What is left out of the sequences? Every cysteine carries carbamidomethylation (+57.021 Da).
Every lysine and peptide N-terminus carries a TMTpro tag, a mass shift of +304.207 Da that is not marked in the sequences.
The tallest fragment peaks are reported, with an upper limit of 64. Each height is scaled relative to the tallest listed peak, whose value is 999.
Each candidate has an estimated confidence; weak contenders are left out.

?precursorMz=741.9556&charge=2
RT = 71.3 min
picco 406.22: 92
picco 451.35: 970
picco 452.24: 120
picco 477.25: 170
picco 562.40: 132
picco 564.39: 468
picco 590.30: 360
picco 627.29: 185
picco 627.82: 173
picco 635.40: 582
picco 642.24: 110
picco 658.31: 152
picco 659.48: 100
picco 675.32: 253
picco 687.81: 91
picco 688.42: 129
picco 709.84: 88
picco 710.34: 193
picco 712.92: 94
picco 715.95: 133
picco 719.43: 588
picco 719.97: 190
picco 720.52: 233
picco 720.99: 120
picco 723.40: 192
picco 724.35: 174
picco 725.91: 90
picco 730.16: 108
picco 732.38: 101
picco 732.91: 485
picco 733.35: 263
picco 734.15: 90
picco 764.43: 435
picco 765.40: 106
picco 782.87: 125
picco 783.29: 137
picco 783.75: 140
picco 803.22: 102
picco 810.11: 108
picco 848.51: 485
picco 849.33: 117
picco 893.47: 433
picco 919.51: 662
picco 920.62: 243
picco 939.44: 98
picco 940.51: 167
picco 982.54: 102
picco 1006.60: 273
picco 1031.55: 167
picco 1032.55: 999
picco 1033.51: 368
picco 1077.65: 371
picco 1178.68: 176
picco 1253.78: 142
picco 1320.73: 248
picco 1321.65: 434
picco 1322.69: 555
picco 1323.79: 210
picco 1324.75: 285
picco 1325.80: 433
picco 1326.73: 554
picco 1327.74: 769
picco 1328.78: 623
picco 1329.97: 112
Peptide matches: {"TALEEAIK": "99%"}
PTMs: only the fixed ones | Chemical formula: C54[13C]14H117N11[15N]4O20 | Calculated mass: 1481.8950 Da | Mass error: +1.1 ppm | Share of listed intensity explained: 49% | Cleavages seen: 7 of 7 | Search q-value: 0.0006 | Measured neutral mass: 1481.897 Da | Order not shown by the fragments: none
Matched peaks:
ion	m/z
b1	406.22
y1	451.35
y1 isotope	452.24
b2	477.25
a3	562.40
y2	564.39
b3	590.30
y3	635.40
b4	719.43
precursor-H2O²⁺	732.91
y4	764.43
y4 isotope	765.40
b5	848.51
b5 isotope	849.33
y5	893.47
b6	919.51
b6 isotope	920.62
y6	1006.60
b7	1032.55
b7 isotope	1033.51
y7	1077.65

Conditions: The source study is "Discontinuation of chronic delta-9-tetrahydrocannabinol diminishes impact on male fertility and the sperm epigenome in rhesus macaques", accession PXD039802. The sample was obtained from Macaca mulatta. Sample conditions: run type: fraction series; material: seminal fluid; mixed conditions: pre-THC, moderate THC, heavy THC and post-discontinuation samples plus pooled reference. enzyme=trypsin. Data acquired on Orbitrap Fusion. The fragment scans are low resolution (about ±0.5 m/z).